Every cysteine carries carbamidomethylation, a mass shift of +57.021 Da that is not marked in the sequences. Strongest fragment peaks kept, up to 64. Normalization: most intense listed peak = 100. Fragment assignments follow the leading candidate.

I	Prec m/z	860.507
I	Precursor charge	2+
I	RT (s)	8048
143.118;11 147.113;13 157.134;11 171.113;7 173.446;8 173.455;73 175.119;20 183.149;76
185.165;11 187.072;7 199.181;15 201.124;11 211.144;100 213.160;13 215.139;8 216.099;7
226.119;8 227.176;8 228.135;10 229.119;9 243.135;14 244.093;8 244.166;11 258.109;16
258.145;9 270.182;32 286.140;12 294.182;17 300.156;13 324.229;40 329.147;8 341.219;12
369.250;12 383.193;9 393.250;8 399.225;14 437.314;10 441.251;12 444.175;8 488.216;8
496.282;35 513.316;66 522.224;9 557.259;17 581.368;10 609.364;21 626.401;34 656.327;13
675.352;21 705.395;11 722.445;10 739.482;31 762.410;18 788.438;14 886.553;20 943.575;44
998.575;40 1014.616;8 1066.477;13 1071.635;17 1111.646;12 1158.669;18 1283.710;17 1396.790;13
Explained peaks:
y1: 147.113
a2: 183.149
b2: 211.144
internal LGD: 286.140
y2: 294.182
b3: 324.229
internal GDIP: 383.193
internal ILGD: 399.225
b4: 437.314
y3: 441.251
a6: 581.368
b6: 609.364
y5: 675.352
internal PIISFF: 705.395
b7: 722.445
y6: 788.438
y8: 998.575
y11: 1283.710
y12: 1396.790
Sequence: IPILGDIPIISFFFK
Match probability: 0.99
Calculated mass: 1719.0011 Da
Protein match: Bacterial type II/III secretion system short domain protein (gspD, D5RD04)
Residues: 480-494
Species: Fusobacterium nucleatum
Observed mass: 1718.999 Da
Likely interfering peptide: GVLVVAISTNLEMDEK, charge 2, m/z 859.46; its peaks: b3 270.182, b4 369.250, y4 522.224, y9 1066.477

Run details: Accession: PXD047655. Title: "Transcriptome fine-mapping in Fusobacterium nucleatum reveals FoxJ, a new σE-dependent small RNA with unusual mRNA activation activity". Organism: Fusobacterium nucleatum subsp. nucleatum ATCC 23726. Sample details: strain: ATCC 23726; material: cells; genome: NZ_CP028109.1. Digestion of the proteins employed trypsin. Fragment spectra were generated by HCD and measured on Orbitrap Fusion.